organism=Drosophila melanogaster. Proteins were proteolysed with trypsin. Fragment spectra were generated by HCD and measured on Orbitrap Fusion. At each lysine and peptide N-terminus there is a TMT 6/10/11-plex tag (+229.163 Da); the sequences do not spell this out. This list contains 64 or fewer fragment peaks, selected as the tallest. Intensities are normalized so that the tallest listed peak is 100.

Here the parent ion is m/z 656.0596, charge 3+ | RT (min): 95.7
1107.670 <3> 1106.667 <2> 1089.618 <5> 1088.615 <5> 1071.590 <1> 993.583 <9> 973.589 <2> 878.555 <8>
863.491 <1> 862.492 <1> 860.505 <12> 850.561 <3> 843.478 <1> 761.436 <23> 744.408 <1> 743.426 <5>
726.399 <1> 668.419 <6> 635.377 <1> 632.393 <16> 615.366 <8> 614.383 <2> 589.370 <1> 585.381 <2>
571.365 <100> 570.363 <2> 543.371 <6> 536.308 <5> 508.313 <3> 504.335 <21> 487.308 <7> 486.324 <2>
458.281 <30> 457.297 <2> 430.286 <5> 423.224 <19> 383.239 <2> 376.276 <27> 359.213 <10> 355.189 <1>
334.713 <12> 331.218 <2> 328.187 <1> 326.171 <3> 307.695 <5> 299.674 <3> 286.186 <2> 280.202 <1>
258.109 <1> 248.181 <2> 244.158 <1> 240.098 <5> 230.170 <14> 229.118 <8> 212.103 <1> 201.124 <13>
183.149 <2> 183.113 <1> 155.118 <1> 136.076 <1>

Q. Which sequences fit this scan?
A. EVLPPIDLVEQQK [very strong]

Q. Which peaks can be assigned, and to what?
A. 201.124 [internal ID-CO], 229.118 [internal ID], 230.170 [intact tag], 240.098 [internal EQ-H2O], 244.158 [y2-NH3^2+], 258.109 [internal EQ], 326.171 [internal PID], 328.187 [internal DLV], 331.218 [a1], 359.213 [b1], 376.276 [y1], 423.224 [internal PPID], 430.286 [a2], 458.281 [b2], 486.324 [y2-H2O], 487.308 [y2-NH3], 504.335 [y2], 536.308 [internal PPIDL], 543.371 [a3], 571.365 [b3], 614.383 [y3-H2O], 615.366 [y3-NH3], 632.393 [y3], 635.377 [internal PPIDLV], 668.419 [b4], 743.426 [y4-H2O], 744.408 [y4-NH3], 761.436 [y4], 843.478 [y5-NH3], 850.561 [a6], 860.505 [y5], 878.555 [b6], 973.589 [y6], 993.583 [b7], 1071.590 [y7-NH3], 1088.615 [y7], 1089.618 [y7 13C], 1106.667 [b8]

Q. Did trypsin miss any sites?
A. Zero missed sites.

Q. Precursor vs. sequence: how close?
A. Expected m/z 656.0590; deviation +0.9 ppm.

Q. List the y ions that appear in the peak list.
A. y1, y2, y3, y4, y5, y6 and y7.

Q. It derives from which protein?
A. NADH dehydrogenase [ubiquinone] 1 alpha subcomplex subunit 7 (ND-B14.5A, Q8SYB3), residues 65 to 77.